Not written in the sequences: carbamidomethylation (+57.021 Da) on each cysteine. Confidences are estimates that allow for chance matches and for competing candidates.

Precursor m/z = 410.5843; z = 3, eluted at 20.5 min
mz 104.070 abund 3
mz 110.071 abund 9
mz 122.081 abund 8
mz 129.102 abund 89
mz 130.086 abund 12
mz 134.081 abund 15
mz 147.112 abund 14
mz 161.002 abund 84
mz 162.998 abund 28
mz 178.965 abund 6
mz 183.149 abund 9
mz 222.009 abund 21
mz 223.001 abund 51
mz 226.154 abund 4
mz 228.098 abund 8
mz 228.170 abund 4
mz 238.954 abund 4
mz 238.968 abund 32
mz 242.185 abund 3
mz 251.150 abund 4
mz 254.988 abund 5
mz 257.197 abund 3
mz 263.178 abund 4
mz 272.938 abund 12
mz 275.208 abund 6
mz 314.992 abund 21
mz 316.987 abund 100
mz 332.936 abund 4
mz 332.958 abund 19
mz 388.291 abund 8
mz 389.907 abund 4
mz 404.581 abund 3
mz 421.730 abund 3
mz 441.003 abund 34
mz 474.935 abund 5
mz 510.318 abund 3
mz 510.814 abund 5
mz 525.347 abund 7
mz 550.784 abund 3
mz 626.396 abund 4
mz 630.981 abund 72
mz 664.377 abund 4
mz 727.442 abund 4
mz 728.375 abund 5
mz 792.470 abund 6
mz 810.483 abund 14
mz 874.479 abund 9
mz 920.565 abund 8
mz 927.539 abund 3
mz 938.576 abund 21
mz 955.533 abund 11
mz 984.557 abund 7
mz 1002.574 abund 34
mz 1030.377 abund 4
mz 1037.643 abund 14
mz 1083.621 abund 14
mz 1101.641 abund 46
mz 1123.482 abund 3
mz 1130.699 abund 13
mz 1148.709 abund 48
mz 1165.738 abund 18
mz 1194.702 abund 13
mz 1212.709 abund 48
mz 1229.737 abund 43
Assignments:
  147.112 y1 +K
  275.208 y2 +K
  388.291 y3 +L
  525.347 y4 +H
  263.178 y4^2
  626.396 y5 +T
  727.442 y6 +T
  874.479 y7 +M(ox)
  1002.574 y8 +K
  1101.641 y9 +V
  228.170 b2 +KV
  421.730 b7^2
  955.533 b8 +L
  1083.621 b9 +K
  129.102 y1-H2O
  130.086 y1-NH3
  257.197 y2-H2O
  810.483 y7-CH4SO
  938.576 y8-CH4SO
  984.557 y8-H2O
  1037.643 y9-CH4SO
  927.539 a8
  404.581 precursor-H2O^3
  1229.737 precursor
  110.071 imm(H)
Ranked matches:
- KVKM(ox)TTHLKK - 0.99
Formula: C54H100N16O14S
Monoisotopic mass: 1228.7326 Da
Intensity explained: 35%
Species: Homo sapiens
Measured neutral mass: 1228.731 Da

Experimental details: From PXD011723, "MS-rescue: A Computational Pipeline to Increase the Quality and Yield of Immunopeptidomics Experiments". Species of origin: Homo sapiens. No enzymatic digestion preceded the measurement of these peptides. Instrument of acquisition: Orbitrap Fusion Lumos.